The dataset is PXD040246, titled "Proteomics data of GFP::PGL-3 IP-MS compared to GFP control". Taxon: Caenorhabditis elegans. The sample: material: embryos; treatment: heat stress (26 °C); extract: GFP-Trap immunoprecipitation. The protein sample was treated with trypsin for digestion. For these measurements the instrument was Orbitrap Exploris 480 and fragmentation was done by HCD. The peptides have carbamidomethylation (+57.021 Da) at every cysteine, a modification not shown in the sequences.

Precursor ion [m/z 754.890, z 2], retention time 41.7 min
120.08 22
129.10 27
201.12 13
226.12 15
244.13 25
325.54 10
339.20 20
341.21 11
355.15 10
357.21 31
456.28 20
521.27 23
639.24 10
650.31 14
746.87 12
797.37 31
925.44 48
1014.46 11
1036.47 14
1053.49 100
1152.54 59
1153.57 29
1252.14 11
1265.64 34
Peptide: DKLVQQFESASTR 99%
Modified residues: none
Monoisotopic mass: 1507.7631 Da
Bond coverage: 7 of 12
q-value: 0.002
Protein's organism: Caenorhabditis elegans
Specificity: one end was not made by the enzyme
Stretches of unproven order: D1-K2, S9-R13
Peak identities: imm. F at 120.08 | b2-H2O at 226.12 | b2 at 244.13 | b3-H2O at 339.20 | b3 at 357.21 | b4 at 456.28 | y5 at 521.27 | y6 at 650.31 | y7 at 797.37 | y8 at 925.44 | y9-NH3 at 1036.47 | y9 at 1053.49 | y11 at 1265.64